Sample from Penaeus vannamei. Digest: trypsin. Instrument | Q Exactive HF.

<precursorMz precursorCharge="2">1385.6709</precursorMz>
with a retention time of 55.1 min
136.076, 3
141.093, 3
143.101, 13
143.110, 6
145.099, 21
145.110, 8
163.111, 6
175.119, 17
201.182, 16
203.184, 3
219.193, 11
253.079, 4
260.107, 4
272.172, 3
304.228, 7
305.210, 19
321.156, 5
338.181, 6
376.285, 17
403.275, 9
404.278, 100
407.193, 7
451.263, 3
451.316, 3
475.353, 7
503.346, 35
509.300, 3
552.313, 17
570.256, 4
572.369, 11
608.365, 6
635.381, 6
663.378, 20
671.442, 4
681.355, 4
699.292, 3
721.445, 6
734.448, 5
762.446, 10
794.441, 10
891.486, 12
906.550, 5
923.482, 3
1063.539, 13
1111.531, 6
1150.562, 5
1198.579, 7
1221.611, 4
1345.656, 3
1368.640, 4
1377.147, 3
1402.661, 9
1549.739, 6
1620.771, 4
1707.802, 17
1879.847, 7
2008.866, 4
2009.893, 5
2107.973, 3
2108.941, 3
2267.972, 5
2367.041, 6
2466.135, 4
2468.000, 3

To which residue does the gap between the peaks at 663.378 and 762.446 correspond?
That is a gap of 99.068, so it matches valine (V) (residue mass 99.068).

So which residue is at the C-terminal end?
That is arginine (R).

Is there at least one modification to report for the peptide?
Yes. Modification entry: an iTRAQ 8-plex tag on the N-terminus and carbamidomethylation on C3.

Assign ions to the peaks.
y1	175.12
y2	338.18
y3	451.26
y4	552.31
y5	681.36
y6	794.44
y7	923.48
y9	1111.53
y10	1198.58
y11	1345.66
y12	1402.66
y13	1549.74
y14	1620.77
y15	1707.80
y17	1879.85
y18	2008.87
y19	2107.97
y20	2267.97
y21	2367.04
b1	404.28
b2	503.35
b3	663.38
b4	762.45
b5	891.49
b7	1063.54
b8	1150.56
b9	1221.61
y2-NH3	321.16
a1	376.29
a2	475.35
a3	635.38
a4	734.45
precursor-NH3²⁺	1377.15
internal VC(cam)	260.11
immonium Y	136.08
tag ion	305.21

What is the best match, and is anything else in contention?
  (itraq8)-VVC(cam)VEGDSAFGFSGMELETIYR: near certain, 99%